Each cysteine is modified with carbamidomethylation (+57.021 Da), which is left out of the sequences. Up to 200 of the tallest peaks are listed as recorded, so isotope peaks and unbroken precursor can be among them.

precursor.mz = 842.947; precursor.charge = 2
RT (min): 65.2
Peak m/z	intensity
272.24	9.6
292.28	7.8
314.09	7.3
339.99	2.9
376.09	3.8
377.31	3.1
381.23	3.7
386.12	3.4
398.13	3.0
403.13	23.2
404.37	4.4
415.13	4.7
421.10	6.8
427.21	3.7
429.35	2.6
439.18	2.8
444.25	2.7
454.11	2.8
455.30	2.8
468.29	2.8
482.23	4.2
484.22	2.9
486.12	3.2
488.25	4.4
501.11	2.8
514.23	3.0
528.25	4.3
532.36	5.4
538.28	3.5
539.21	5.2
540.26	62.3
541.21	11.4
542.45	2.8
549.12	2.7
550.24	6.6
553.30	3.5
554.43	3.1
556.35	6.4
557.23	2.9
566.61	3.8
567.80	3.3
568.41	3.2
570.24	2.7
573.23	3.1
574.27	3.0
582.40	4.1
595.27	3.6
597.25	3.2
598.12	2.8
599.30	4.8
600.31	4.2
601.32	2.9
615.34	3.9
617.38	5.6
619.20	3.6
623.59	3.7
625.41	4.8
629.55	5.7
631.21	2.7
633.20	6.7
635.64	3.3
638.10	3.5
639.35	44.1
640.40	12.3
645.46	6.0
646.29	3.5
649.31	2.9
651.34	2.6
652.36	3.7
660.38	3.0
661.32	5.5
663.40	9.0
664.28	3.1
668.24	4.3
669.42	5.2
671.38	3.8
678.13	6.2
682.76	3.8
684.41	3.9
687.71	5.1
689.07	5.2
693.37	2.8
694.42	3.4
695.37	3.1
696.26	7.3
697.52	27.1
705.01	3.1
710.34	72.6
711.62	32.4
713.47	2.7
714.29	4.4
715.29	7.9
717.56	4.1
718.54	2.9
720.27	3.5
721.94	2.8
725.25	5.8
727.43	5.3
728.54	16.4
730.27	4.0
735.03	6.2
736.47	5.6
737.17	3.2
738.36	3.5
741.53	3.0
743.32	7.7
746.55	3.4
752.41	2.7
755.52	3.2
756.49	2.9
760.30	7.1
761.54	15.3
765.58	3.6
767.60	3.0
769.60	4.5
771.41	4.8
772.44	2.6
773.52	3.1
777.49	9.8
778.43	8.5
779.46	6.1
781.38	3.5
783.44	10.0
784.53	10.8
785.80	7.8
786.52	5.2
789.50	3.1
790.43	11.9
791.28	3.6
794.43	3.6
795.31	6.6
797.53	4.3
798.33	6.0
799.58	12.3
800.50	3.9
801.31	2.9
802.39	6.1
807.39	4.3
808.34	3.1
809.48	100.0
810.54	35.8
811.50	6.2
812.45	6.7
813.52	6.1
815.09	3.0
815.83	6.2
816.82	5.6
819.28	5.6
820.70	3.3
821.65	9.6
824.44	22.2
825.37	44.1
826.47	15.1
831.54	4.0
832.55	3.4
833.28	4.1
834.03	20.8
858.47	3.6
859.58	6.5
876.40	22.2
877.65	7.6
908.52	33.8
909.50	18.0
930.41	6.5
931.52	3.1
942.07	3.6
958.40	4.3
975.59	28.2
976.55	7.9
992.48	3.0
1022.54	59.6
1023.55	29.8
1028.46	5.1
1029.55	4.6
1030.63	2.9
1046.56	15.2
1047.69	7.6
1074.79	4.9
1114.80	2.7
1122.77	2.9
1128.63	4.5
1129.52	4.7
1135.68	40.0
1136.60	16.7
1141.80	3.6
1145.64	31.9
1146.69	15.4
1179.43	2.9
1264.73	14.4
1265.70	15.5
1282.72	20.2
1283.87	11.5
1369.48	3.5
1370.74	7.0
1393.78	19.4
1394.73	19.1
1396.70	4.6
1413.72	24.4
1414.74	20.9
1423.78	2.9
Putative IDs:
  YKEELNVVAVHMPR (very high, 99%)
Calculated monoisotopic mass: 1683.8767 Da
Matched intensity: 54%
Bond coverage: 12 of 13
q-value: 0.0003
Protein: Thiol-disulfide isomerase/thioredoxin (HNR31_000930, A0A7V9Z501)
Observed mass: 1683.879 Da
Residues whose order the peaks leave open: P13-R14
Peak labels:
809.48: y7
710.34: y6
540.26: y4
1022.54: y9
639.35: y5
1135.68: y10
810.54: y7 isotope
908.52: y8
1145.64: b10
1023.55: y9 isotope
975.59: b8
697.52: y12^2
1413.72: b12
403.13: y3 or b3-18
876.40: b7
1414.74: b12 isotope
834.03: prec-18^2
1282.72: b11
1393.78: y12
1394.73: y12 isotope
909.50: y8 isotope
1136.60: y10 isotope
1265.70: b11-17
1146.69: b10 isotope
761.54: y13^2
1046.56: b9
1264.73: y11
640.40: y5 isotope
1283.87: b11 isotope
541.21: y4 isotope
777.49: b6
272.24: y2
663.40: b5
976.55: b8 isotope
1047.69: b9 isotope
550.24: b4
1396.70: b12-17
1128.63: b10-17
858.47: b7-18
664.28: b5 isotope
693.37: y6-17

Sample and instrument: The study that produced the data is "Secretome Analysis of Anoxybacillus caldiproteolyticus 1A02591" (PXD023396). organism=Thermaerobacillus caldiproteolyticus. Experimental condition: strain: 1A02591; material: culture supernatant (secretome); medium: casein medium (0.3% casein, 0.2% yeast extract, artificial seawater, pH 7.5); time: 12 h growth at 55°C; extract: TCA/acetone precipitated proteins, trypsin digest; genome: JAEILW000000000. enzyme=trypsin. For these measurements the instrument was LTQ Orbitrap Elite and fragmentation was done by CID. The fragment scans are low resolution (about ±0.5 m/z).